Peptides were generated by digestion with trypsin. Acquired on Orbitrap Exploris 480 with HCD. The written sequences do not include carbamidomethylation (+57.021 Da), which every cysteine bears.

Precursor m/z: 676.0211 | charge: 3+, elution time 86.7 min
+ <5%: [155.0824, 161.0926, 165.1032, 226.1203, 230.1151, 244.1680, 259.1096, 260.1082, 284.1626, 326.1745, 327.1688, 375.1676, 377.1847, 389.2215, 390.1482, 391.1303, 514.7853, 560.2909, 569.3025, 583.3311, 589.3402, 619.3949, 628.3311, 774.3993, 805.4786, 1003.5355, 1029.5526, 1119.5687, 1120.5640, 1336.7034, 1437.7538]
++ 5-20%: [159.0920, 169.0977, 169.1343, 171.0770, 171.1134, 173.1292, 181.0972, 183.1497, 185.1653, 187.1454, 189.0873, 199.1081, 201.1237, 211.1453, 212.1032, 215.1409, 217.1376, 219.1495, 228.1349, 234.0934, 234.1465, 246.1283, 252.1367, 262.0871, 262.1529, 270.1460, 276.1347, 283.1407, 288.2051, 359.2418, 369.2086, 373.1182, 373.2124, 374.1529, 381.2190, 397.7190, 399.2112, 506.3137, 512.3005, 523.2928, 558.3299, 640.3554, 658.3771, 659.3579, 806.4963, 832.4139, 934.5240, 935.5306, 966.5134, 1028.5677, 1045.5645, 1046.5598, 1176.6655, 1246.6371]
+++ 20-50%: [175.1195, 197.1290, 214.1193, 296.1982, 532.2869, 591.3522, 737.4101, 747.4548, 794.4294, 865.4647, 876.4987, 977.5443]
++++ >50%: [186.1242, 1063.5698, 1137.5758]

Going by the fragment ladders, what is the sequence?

The precursor's neutral mass is 2025.041 Da, given m/z 676.0211 and charge 3+.

With water plus a proton (19.018) as the starting point, the y ladder from the C-terminus reads:
y1 175.1195: +156.1017 = R
y2 262.1529: +87.0334 = S
y3 399.2112: +137.0583 = H
y4 512.3005: +113.0893 = L/I
y5 583.3311: +71.0306 = A
y6 640.3554: +57.0243 = G
y7 737.4101: +97.0547 = P
y8 794.4294: +57.0193 = G
y9 865.4647: +71.0353 = A
y10 966.5134: +101.0487 = T
y11 1063.5698: +97.0564 = P
y12 1176.6655: +113.0957 = L/I
y13 1336.7034: +160.0379 = C(+57.02)
y14 1437.7538: +101.0504 = T
From the last y ion to the whole peptide (MH+): 588.29 = a gap, not read here

b ladder, read from the N-terminal end, beginning with a proton (1.007):
b2 215.1409: +214.1336 = a gap consistent with L/I + T
b ion 589.3402: +374.1993 = a gap, not read here

These singly charged ions give only part of the sequence: (214.1336 Da)(374.1993 Da)TCLPTAGPGALHSR. Read L as L or I.

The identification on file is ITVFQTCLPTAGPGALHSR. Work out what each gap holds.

IT accounts for the 214.1336 gap (calc. 214.132).
VFQ accounts for the 374.1993 gap (calc. 374.195).
Total: 2025.047 Da calculated, 2025.041 Da from the precursor.

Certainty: 0.99
Fragment assignments: y11 = 1063.5698, y8 = 794.4294, b2-H2O = 197.1290, y1 = 175.1195, y7 = 737.4101, y11 2+ = 532.2869, y9 = 865.4647, b3-H2O = 296.1982, b2 = 215.1409, internal PTA = 270.1460, a2 = 187.1454, y7 2+ = 369.2086, y11-NH3 = 1046.5598, y10 = 966.5134, y11-H2O = 1045.5645, y6 = 640.3554, y11-H2O 2+ = 523.2928, y8 2+ = 397.7190, y3 = 399.2112, y12 = 1176.6655, internal GPG = 212.1032, y2 = 262.1529, internal PTA-H2O = 252.1367, internal AGPG = 283.1407, y4 = 512.3005, b7-H2O = 832.4139, b5 = 589.3402, y13 = 1336.7034, internal AGP = 226.1203, internal TAG = 230.1151, y15-H2O 2+ = 774.3993, internal PTAG = 327.1688, internal FQT = 377.1847, y14 = 1437.7538, internal QTC = 390.1482, y5 = 583.3311
Probably co-isolated: NVCTEAGLFAIR/2 at m/z 675.85, with b2 = 214.1193, y2 = 288.2051, y3 = 359.2418, b3 = 374.1529, y4 = 506.3137, y5 = 619.3949, y7 = 747.4548, y8 = 876.4987, y9 = 977.5443, y10 = 1137.5758